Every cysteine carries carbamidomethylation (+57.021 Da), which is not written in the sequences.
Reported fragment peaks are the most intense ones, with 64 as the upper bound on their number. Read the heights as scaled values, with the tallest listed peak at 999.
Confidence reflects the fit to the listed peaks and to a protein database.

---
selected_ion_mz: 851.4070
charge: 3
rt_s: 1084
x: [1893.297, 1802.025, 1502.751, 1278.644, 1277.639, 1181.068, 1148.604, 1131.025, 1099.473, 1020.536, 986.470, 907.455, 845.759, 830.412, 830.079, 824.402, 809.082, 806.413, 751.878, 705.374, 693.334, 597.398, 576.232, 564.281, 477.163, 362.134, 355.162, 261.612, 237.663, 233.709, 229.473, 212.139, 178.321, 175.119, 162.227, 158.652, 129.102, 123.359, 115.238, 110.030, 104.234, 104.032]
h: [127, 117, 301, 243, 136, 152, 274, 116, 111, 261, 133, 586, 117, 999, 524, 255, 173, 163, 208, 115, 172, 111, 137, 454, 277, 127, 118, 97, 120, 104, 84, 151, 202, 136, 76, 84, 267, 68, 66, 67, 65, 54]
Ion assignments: parent-64^3+ iso1 830.412, y7 907.455, parent-64^3+ 830.079, y4 564.281, y12 1502.751, y9 1148.604, y8 1020.536, y12^2+ 751.878, y5 693.334, y6 806.413, b2-64 212.139, y10 1277.639, y1 175.119, b16-17^2+ 986.470, int(PQE) 355.162
Proposed peptide: KM[Oxidation]QQENM[Oxidation]KPQEQLTLEPYER
Est. probability: 90%
Calculated mass: 2551.2047 Da
Error: -2.2 ppm
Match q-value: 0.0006
Protein match: rRNA 2'-O-methyltransferase fibrillarin (FBL, P22087)
Organism: Homo sapiens
Measured neutral mass: 2551.199 Da

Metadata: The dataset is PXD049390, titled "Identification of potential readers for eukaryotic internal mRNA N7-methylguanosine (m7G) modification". Organism: Homo sapiens. Streptavidin bead pull-downs eluted in LDS buffer, short SDS-PAGE cut into 10 bands, in-gel trypsin digestion; nanoLC-MS/MS (NanoAcquity, Luna C18) on Orbitrap Fusion Lumos, data-dependent acquisition. Sample conditions: strain: HepG2; material: cell lysate; extract: biotinylated RNA probe streptavidin pull-down; fraction: gel band 06. The enzyme used for digestion was trypsin. Instrument: Orbitrap Fusion Lumos.